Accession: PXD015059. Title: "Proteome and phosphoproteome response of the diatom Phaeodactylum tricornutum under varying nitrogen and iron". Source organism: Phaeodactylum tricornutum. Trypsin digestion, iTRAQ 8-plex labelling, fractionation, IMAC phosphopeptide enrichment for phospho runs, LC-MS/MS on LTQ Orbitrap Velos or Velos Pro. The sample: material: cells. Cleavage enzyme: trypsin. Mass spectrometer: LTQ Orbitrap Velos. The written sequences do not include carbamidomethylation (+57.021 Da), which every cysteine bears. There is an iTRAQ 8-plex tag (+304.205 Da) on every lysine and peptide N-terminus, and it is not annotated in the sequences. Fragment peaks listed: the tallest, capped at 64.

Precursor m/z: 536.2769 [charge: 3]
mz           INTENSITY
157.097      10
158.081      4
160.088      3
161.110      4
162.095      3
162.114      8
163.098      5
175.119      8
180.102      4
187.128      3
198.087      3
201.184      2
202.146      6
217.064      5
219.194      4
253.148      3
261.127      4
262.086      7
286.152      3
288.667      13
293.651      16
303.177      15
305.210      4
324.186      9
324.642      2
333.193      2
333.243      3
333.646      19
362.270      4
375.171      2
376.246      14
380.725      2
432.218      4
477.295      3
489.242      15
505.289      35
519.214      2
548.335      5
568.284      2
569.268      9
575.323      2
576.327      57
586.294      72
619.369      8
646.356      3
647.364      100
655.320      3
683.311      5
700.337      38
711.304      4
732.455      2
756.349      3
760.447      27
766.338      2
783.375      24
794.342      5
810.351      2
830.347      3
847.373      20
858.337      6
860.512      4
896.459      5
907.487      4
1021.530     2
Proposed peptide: AEAAIM[+15.9949]NPGEQR
ID confidence: almost certain
Mods: oxidation on M6
Molecular formula: C59[13C]7H111N20[15N]O23S
Monoisotopic mass: 1605.8088 Da
Error: +0.1 ppm
Share of listed intensity explained: 76%
Backbone bonds with an ion: 11 of 11
Protein match: Clathrin heavy chain linker core motif domain-containing protein (PTTT1_LOCUS16091, A0A8J9S407)
Observed mass: 1605.809 Da
Order not fixed by the main ion series: none
Ion assignments:
175.119  y1
261.127  int. IM[+15.9949]
262.086  int. M[+15.9949]N
286.152  y2-NH3
293.651  y5++
303.177  y2
305.210  cleaved tag
375.171  int. IM[+15.9949]N
376.246  b1
432.218  y3
477.295  a2
489.242  y4
505.289  b2
548.335  a3
568.284  y5-H2O
569.268  y5-NH3
576.327  b3
586.294  y5
619.369  a4
647.364  b4
683.311  y6-NH3
700.337  y6
732.455  a5
760.447  b5
783.375  y7-CH4SO
830.347  y7-NH3
847.373  y7
896.459  y8-CH4SO
907.487  b6
1021.530  b7